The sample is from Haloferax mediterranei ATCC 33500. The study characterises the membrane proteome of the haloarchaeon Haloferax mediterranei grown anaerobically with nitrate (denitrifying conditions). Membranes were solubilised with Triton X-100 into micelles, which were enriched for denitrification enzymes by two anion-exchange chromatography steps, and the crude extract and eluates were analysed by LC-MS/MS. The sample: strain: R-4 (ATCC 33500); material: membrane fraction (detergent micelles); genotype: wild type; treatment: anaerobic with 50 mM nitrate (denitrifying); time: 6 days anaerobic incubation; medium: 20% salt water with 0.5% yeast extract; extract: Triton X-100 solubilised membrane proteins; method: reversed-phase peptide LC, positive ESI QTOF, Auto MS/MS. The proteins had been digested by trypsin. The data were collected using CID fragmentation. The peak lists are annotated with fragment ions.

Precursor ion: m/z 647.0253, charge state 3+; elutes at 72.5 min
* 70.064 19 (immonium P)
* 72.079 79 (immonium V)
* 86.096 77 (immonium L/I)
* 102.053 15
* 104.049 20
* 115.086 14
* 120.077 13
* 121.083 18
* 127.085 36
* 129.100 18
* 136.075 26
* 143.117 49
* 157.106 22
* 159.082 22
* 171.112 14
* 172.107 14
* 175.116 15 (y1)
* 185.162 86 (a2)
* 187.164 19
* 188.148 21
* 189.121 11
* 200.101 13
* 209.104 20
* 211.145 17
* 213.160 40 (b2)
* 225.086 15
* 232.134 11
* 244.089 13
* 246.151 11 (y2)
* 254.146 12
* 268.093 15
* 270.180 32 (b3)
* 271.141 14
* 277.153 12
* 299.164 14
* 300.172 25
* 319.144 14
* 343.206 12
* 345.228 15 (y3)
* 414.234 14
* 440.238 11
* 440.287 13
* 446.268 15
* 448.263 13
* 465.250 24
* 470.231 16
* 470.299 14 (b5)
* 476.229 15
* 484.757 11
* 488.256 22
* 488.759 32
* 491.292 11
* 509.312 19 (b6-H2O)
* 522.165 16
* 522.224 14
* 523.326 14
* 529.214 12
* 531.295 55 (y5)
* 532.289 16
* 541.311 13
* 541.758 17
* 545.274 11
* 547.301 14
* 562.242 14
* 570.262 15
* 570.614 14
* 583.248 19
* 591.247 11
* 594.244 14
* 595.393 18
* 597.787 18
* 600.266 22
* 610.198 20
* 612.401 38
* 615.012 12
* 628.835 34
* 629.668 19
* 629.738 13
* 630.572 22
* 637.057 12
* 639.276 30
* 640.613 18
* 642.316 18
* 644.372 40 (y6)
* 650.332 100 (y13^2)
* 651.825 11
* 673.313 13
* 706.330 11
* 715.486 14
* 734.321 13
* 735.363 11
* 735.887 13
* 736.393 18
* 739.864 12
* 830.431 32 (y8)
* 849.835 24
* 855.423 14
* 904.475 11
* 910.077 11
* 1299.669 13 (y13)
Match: VIGTVGLPGSGK[+43.0058]GELADVAR - probable
PTMs: carbamylation on K12 | Mass error: +0.3 ppm | Matched intensity: 31% | Backbone bonds with an ion: 10 of 19